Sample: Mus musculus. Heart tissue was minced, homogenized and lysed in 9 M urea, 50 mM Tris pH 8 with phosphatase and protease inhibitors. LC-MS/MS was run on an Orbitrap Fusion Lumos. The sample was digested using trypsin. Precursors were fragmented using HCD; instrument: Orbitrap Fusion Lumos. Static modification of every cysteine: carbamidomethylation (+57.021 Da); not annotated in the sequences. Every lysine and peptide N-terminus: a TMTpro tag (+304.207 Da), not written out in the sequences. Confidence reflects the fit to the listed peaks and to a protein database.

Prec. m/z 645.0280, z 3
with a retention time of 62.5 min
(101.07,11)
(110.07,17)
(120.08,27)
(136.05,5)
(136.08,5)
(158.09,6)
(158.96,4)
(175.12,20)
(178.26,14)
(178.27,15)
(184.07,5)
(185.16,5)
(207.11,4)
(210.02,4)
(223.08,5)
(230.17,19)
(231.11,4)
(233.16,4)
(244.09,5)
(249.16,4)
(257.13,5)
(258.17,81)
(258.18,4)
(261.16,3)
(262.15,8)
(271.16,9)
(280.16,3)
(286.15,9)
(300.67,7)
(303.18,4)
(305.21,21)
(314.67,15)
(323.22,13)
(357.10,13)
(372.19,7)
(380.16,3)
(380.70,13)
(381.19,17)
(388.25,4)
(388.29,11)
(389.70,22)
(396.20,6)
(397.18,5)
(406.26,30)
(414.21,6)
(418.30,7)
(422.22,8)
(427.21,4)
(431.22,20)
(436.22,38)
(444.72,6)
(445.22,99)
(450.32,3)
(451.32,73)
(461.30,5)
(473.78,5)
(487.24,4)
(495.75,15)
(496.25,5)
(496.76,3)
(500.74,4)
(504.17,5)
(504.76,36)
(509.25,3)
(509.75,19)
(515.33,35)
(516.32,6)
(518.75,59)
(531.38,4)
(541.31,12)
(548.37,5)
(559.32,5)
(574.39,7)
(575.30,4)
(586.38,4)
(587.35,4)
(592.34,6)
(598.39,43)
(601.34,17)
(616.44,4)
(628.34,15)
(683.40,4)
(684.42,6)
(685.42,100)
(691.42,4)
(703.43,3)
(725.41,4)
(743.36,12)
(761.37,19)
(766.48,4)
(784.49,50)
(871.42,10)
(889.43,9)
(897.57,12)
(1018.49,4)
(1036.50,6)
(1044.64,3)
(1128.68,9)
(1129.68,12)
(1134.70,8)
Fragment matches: 451.32 = y1; 598.39 = y2; 685.42 = y3; 784.49 = y4; 897.57 = y5; 1044.64 = y6; 406.26 = b1; 559.32 = b2; 280.16 = b2++; 761.37 = b4; 381.19 = b4++; 889.43 = b5; 445.22 = b5++; 1036.50 = b6; 518.75 = b6++; 575.30 = b7++; 766.48 = y4-H2O; 541.31 = b2-H2O; 271.16 = b2-H2O++; 628.34 = b3-H2O; 314.67 = b3-H2O++; 743.36 = b4-H2O; 372.19 = b4-H2O++; 871.42 = b5-H2O; 436.22 = b5-H2O++; 1018.49 = b6-H2O; 509.75 = b6-H2O++; 233.16 = int FL-CO; 244.09 = int DQ; 261.16 = int FL; 101.07 = immonium Q; 110.07 = immonium H; 120.08 = immonium F; 305.21 = intact tag
First choice: TH(ox)SDQFLVSFK - 0.90
Modifications: oxidation on H2 | Monoisotopic mass: 1932.0602 Da | Precursor error: +1.0 ppm | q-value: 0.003 | Source protein: ATP synthase F(1) complex subunit gamma, mitochondrial (Atp5f1c, Q91VR2) | Protein positions: 144-154 | Protein's organism: Mus musculus | Precursor neutral mass: 1932.062 Da